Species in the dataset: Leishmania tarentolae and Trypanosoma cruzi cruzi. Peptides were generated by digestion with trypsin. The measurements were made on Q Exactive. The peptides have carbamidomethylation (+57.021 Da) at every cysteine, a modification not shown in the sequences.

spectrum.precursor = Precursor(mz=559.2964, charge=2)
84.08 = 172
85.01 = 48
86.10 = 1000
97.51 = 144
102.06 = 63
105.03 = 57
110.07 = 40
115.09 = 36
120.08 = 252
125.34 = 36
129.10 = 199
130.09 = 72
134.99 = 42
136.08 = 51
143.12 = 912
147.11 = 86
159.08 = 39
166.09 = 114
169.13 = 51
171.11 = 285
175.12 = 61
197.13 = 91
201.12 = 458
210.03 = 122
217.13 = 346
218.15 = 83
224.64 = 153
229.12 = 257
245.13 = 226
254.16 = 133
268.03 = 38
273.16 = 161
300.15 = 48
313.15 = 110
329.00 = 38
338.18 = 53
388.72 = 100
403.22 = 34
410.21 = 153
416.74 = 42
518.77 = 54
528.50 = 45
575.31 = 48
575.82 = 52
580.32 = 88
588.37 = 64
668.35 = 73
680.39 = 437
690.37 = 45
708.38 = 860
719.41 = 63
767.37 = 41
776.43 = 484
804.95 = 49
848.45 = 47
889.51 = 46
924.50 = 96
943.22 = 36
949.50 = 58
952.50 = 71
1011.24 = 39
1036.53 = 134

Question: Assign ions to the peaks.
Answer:
y(1) +F 166.09
y(2) +F 313.15
y(3) +P 410.21
y(6) +PPY 767.37
b(2) +RP 254.16
b(4)^2 +PP 224.64
b(5)^2 +P 273.16
b(6) +Y 708.38
b(7)^2 +P 403.22
b(8) +F 952.50
b(6)-18 690.37
a(6) 680.39
immonium F 120.08
immonium Y 136.08

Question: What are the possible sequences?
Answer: RPPPPYPFF
Est. probability: 99%
Next best: none found